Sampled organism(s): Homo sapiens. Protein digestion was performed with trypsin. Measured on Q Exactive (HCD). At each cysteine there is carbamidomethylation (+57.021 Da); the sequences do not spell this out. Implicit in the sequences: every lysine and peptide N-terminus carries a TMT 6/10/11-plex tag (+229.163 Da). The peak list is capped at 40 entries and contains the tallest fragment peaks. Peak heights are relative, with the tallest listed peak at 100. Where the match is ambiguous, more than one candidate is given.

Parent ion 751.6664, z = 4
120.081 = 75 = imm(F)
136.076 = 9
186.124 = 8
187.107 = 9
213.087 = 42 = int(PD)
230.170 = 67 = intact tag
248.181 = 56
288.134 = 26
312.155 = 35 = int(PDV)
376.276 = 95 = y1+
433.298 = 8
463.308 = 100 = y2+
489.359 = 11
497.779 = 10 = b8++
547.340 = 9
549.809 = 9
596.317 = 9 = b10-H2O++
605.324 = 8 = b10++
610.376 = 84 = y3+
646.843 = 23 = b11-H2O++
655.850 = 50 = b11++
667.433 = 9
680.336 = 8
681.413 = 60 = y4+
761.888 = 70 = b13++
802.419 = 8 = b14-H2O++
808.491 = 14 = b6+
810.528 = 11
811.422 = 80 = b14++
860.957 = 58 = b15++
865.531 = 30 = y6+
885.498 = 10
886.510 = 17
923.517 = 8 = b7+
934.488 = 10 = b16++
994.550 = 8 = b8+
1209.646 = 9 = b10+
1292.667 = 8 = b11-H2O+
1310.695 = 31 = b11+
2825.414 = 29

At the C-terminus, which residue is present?
K, that is, lysine.

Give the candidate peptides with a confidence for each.
GIHSAIDASQTPDVVFASILAAFSK (0.99)

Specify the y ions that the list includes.
y1, y2, y3, y4 and y6.

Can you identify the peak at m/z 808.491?
You are looking at b6+ at m/z 808.491, which corresponds to the first 6 residues (GIHSAI), charge 1+.

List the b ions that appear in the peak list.
b6, b7, b8, b10, b11, b13, b14, b15 and b16.

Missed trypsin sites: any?
No missed sites.